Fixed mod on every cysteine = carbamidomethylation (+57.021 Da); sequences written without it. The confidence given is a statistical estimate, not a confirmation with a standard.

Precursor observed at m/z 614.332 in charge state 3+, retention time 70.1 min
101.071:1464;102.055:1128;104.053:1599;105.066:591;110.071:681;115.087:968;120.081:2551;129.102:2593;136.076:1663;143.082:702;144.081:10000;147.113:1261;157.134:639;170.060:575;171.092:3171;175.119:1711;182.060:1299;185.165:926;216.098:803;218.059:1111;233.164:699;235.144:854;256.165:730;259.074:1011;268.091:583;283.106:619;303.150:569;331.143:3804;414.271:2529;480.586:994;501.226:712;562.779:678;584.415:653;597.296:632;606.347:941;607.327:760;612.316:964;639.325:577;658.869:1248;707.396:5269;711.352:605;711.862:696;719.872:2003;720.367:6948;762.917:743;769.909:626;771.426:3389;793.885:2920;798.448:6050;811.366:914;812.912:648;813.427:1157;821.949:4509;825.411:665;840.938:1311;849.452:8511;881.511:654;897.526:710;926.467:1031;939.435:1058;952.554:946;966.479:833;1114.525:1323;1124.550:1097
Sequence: AAIFSKVGKQTECFVR
Est. probability: 90%
Mods: only the fixed ones
Molecular formula: C82H133N23O23S
Theoretical neutral mass: 1839.9665 Da
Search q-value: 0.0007
Marked peaks:
immonium Q: 101.071
immonium E: 102.055
a(2): 115.087
immonium F: 120.081
b(2): 143.082
y(1): 175.119
b(3): 256.165
y(9)^2+: 562.779
y(10)^2+: 612.316
y(12)^2+: 719.872
y(6): 811.366
b(15)-NH3^2+: 825.411
y(14)-H2O^2+: 840.938
y(7): 939.435
y(9): 1124.550

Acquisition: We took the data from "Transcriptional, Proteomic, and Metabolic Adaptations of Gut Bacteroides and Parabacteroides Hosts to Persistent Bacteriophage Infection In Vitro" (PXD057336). The digest was prepared with trypsin. The fragmentation method was HCD, and the measurements were made on Orbitrap Exploris 480.